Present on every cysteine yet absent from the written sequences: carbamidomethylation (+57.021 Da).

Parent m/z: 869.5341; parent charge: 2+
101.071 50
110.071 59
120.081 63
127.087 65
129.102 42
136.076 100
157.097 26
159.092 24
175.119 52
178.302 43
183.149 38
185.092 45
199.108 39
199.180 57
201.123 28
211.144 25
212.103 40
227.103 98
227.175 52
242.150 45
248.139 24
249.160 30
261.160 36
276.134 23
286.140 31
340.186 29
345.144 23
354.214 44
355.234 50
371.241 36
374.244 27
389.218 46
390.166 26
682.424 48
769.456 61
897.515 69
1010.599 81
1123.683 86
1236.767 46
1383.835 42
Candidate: LLQFLLLQSPLTPVR - 99%
PTMs: none
Matched intensity: 65%
Observed mass: 1737.054 Da
Stretches of unproven order: P10-T12, P13-V14
Fragment assignments: immonium Q at 101.071, immonium F at 120.081, SP-CO internal at 157.097, y1 at 175.119, PL-CO internal at 183.149, SP internal at 185.092, TP internal at 199.108, a2 at 199.180, PL internal at 211.144, b2 at 227.175, LQ internal at 242.150, QF-CO internal at 248.139, FL internal at 261.160, QF internal at 276.134, y3-NH3 at 354.214, b3 at 355.234, y3 at 371.241, FLL internal at 374.244, LQF internal at 389.218, y6 at 682.424, y7 at 769.456, y8 at 897.515, y9 at 1010.599, y10 at 1123.683, y11 at 1236.767, y12 at 1383.835

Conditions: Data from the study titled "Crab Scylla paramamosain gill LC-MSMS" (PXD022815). This one is from Scylla paramamosain. Digest: trypsin. Run on Orbitrap Fusion Lumos, fragmented with HCD.